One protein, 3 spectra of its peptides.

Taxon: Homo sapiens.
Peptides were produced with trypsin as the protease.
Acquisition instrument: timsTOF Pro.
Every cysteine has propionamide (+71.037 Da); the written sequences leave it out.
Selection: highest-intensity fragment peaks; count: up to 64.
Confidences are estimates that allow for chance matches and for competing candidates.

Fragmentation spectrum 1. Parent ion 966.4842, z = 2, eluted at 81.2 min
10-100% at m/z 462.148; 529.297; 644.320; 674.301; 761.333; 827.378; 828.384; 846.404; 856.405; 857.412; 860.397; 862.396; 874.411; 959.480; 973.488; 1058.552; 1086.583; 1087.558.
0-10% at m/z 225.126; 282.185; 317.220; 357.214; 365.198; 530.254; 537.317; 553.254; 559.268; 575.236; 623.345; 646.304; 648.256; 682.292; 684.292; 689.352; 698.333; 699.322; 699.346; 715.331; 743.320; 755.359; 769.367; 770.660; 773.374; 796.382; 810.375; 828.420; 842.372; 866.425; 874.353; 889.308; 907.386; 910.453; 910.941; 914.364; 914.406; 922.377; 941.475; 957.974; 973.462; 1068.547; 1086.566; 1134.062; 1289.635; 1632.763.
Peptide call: ISVGSDSDLVIW[Oxidation]DPDAVK
ID confidence: 90%
Other candidates: -
Interpreted peaks:
* 317.220 = y3
* 529.297 = y5
* 644.320 = y6
* 846.404 = y7
* 959.480 = y8
* 1058.552 = y9
* 1632.763 = y15
* 866.425 = y16^2
* 357.214 = b4
* 559.268 = b6
* 646.304 = b7
* 761.333 = b8
* 874.411 = b9
* 973.488 = b10
* 1086.566 = b11
* 828.384 = y7-H2O
* 941.475 = y8-H2O
* 857.412 = y16-H2O^2
* 282.185 = b3-H2O
* 743.320 = b8-H2O
* 856.405 = b9-H2O
* 1068.547 = b11-H2O
* 957.974 = precursor-NH3^2

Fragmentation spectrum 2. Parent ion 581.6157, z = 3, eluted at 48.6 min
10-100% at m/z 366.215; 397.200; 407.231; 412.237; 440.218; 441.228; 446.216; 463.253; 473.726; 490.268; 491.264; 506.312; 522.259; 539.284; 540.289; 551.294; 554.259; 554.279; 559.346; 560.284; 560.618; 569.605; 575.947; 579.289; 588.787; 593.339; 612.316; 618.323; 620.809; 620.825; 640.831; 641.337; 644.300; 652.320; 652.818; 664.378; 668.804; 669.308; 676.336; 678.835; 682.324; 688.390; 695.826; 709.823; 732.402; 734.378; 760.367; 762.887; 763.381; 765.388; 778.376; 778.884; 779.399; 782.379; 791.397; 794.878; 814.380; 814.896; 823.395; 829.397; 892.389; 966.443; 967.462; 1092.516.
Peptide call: PGGIDVHTHFQM[Oxidation]PYK
ID confidence: 99%
Other candidates: -
Interpreted peaks:
* 407.231 = y3
* 554.259 = y4
* 682.324 = y5
* 829.397 = y6
* 966.443 = y7
* 652.320 = y10^2
* 709.823 = y11^2
* 794.878 = y13^2
* 823.395 = y14^2
* 440.218 = b5
* 539.284 = b6
* 676.336 = b7
* 668.804 = b12^2
* 490.268 = y4-CH4SO
* 618.323 = y5-CH4SO
* 762.887 = y13-CH4SO^2
* 791.397 = y14-CH4SO^2
* 814.380 = y14-H2O^2
* 522.259 = b10-H2O^2
* 560.284 = precursor-CH4SO^3
* 575.947 = precursor-NH3^3
* 560.618 = precursor-CH4SO^3 isotope
* 652.818 = y10^2 isotope
* 669.308 = b12^2 isotope

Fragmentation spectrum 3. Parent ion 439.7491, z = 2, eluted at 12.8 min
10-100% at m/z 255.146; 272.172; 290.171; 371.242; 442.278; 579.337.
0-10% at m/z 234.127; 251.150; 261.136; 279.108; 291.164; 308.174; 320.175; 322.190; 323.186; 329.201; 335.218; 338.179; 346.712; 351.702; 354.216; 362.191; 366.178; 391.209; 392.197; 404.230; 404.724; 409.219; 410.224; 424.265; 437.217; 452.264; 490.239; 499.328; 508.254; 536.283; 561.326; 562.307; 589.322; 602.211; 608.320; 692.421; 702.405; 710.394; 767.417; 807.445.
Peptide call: ADLHAVPR
ID confidence: 99%
Other candidates: -
Interpreted peaks:
* 272.172 = y2
* 371.242 = y3
* 442.278 = y4
* 579.337 = y5
* 290.171 = y5^2
* 692.421 = y6
* 346.712 = y6^2
* 807.445 = y7
* 404.230 = y7^2
* 437.217 = b4
* 508.254 = b5
* 255.146 = y2-NH3
* 354.216 = y3-NH3
* 424.265 = y4-H2O
* 562.307 = y5-NH3
* 490.239 = b5-H2O
* 409.219 = a4
* 251.150 = internal LH
* 308.174 = internal HAV
* 322.190 = internal LHA
* 366.178 = internal DLH

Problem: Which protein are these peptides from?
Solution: Dihydropyrimidinase-related protein 3 (DPYSL3, Q14195).

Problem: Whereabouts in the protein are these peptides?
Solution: PGGIDVHTHFQMPYK (67-81), ISVGSDSDLVIWDPDAVK (401-418), ADLHAVPR (489-496).

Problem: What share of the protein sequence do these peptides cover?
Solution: 41 of 570 residues; coverage 7%.